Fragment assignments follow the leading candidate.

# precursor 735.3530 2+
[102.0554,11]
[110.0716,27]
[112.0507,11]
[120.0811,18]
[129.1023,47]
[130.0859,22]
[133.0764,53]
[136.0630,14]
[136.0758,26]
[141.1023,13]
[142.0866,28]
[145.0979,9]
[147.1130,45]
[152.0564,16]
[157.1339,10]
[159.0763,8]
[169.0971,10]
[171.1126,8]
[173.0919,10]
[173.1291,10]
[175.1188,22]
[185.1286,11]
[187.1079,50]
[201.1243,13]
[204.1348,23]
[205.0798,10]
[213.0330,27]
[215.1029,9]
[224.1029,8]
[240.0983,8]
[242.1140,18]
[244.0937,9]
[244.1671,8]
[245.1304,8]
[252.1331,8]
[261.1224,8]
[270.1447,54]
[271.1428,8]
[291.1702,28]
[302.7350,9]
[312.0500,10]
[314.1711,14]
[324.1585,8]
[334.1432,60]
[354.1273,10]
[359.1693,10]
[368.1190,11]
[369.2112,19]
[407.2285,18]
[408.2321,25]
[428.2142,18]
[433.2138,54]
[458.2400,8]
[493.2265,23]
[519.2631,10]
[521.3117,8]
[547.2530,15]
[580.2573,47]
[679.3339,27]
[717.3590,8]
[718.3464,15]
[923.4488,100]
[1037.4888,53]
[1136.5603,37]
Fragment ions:
147.1130 → y1
204.1348 → y2
291.1702 → y3
493.2265 → y5
580.2573 → y6
679.3339 → y7
923.4488 → y9
1037.4888 → y10
1136.5603 → y11
334.1432 → b2
433.2138 → b3
547.2530 → b4
129.1023 → y1-H2O
130.0859 → y1-NH3
187.1079 → y2-NH3
270.1447 → b2-CH4SO
369.2112 → b3-CH4SO
519.2631 → a4
245.1304 → int PF
359.1693 → int NPF
458.2400 → int VNPF
120.0811 → F immonium
Best hit: M(+15.99)K(+58.01)VNPFVSSDSGK (0.75)
Precursor neutral mass: 1468.691 Da

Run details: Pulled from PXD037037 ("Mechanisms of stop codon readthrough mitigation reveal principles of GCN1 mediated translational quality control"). Species listed for the study: Caenorhabditis elegans and Homo sapiens. Digestion: trypsin. Instrument used: Q Exactive HF. Fragmentation used: HCD.